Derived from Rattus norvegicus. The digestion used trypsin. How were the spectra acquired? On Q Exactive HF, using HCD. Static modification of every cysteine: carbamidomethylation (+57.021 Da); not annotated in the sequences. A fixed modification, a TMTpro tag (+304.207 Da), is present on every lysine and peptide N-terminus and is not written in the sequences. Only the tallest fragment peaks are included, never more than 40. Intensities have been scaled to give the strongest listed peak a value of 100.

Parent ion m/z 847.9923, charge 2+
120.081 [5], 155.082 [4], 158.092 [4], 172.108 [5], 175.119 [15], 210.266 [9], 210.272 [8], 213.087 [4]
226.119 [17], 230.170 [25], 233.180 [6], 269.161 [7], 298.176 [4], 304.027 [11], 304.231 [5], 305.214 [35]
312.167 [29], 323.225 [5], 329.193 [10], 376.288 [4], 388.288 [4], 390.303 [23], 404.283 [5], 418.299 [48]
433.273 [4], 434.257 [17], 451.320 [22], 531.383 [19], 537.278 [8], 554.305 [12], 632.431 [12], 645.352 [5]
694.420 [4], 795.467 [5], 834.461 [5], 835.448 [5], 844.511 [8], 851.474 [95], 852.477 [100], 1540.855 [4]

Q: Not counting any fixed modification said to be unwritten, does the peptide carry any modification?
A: None to report.

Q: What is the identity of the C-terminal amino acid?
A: Arginine, i.e. R.

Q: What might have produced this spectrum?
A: LITPDPSLPQPGR
Est. probability: 99%
Runners-up: none found

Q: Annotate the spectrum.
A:
155.082: int PG
158.092: y1-NH3
175.119: y1
213.087: int PD
226.119: int PQ
298.176: int PSL
305.214: tag ion
312.167: y3-NH3
329.193: y3
390.303: a1
418.299: b1
531.383: b2
537.278: y5-NH3
554.305: y5
632.431: b3
844.511: b5
851.474: y8
852.477: y8 M+1

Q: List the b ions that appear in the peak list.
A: b1, b2, b3 and b5.

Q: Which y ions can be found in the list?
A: y1, y3, y5 and y8.